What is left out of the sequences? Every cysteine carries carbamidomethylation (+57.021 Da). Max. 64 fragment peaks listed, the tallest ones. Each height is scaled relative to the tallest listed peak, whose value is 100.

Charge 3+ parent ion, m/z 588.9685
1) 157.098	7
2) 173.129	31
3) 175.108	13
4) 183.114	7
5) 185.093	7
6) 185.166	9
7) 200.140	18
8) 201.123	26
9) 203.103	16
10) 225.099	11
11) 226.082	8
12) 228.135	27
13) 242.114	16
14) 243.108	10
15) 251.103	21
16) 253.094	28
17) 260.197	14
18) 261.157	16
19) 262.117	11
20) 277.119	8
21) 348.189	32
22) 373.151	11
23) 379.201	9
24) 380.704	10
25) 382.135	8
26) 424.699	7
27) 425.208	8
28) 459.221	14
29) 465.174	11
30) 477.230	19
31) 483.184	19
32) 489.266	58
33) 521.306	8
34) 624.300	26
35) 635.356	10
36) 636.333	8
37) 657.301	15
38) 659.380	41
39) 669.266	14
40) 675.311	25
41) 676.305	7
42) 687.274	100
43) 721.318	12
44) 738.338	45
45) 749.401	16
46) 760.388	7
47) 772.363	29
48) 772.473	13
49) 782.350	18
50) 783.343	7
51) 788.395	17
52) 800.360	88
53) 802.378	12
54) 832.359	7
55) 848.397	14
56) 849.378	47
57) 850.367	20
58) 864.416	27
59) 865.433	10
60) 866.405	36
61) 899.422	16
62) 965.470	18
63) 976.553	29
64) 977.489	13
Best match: ISSHSYLLDNNFNIK (confidence 99%)
Modified residues: none; Formula: C79H121N21O25; Mass error: -0.3 ppm; Intensity explained: 18%; Bonds covered: 9 of 14; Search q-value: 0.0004; Precursor neutral mass: 1763.884 Da; Stretches of unproven order: I1-S2, S3-H4, S5-Y6, F12-N13, I14-K15
Assignments: 173.129 = a2+ | 864.416 = y7+ | 201.123 = b2+ | 675.311 = b6+ | 788.395 = b7+ | 261.157 = y4++ | 749.401 = y6+ | 657.301 = b6-H2O+ | 260.197 = y2+ | 977.489 = y8+ | 635.356 = y5+ | 425.208 = b4+ | 521.306 = y4+ | 183.114 = b2-H2O+
Probable co-eluting peptide: HDETFGLVQNFESNK [z=3] - 253.094 = b2+ | 348.189 = y3+ | 382.135 = b3+ | 477.230 = y4+ | 483.184 = b4+ | 624.300 = y5+ | 687.274 = b6+ | 738.338 = y6+ | 800.360 = b7+ | 899.422 = b8+ | 965.470 = y8+

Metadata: Conditions of this sample: organism: Plasmodium falciparum; strain: NF54; extract: streptavidin pull-down of biotinylated proteins; method: nanoLC-MS/MS Orbitrap Exploris 480 DDA positive mode. The enzyme used for digestion was trypsin. Fragmentation was done with HCD.